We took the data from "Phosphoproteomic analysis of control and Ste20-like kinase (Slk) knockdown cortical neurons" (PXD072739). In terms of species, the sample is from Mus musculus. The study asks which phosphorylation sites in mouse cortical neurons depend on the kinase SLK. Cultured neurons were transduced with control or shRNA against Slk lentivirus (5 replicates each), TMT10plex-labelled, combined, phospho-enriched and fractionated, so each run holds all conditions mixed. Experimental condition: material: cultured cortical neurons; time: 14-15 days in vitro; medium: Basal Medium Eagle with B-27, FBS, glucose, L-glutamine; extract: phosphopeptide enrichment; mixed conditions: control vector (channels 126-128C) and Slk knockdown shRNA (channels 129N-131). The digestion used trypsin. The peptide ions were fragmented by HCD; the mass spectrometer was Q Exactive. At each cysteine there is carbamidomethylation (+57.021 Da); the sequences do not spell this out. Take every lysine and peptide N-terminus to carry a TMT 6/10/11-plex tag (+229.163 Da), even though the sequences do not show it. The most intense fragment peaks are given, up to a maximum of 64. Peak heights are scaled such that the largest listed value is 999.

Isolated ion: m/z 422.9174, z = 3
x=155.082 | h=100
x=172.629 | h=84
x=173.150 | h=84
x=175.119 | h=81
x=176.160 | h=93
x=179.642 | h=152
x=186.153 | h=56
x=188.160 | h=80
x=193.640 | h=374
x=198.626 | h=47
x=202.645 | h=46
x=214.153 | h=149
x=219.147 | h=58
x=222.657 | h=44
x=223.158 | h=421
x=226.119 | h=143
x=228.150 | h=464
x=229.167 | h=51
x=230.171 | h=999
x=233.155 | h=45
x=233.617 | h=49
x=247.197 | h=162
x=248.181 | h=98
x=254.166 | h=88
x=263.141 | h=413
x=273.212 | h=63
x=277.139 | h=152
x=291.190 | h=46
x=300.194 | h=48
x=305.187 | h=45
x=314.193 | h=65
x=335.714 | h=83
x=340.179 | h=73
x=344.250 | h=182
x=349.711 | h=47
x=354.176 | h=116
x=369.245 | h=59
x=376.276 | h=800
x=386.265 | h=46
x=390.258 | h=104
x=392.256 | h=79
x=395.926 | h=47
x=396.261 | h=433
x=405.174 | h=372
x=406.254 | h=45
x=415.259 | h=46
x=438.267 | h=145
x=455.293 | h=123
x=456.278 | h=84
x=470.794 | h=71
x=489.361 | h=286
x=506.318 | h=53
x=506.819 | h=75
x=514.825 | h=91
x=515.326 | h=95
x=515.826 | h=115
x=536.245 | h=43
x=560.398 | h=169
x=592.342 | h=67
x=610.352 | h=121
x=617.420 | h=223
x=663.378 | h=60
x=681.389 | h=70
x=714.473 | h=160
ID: RS[Phospho]PGAIK [very high]
Modified residues: phosphorylation on S2
Chemical formula: C47[13C]8H98N13[15N]2O16P
Error: +3.2 ppm
Matched intensity: 45%
Backbone bonds with an ion: 6 of 6
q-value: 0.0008
Species: Mus musculus
Precursor neutral mass: 1265.730 Da
Residues the ladder does not order: none
Explained peaks:
| m/z | ion |
|---|---|
| 193.640 | b1++ |
| 226.119 | internal PGA |
| 228.150 | b2-H3PO4++ |
| 230.171 | tag ion |
| 277.139 | b2++ |
| 305.187 | b4-H3PO4++ |
| 354.176 | b4++ |
| 376.276 | y1+ |
| 390.258 | parent-H3PO4+++ |
| 455.293 | b2-H3PO4+ |
| 489.361 | y2+ |
| 536.245 | b2-NH3+ |
| 560.398 | y3+ |
| 617.420 | y4+ |
| 714.473 | y5+ |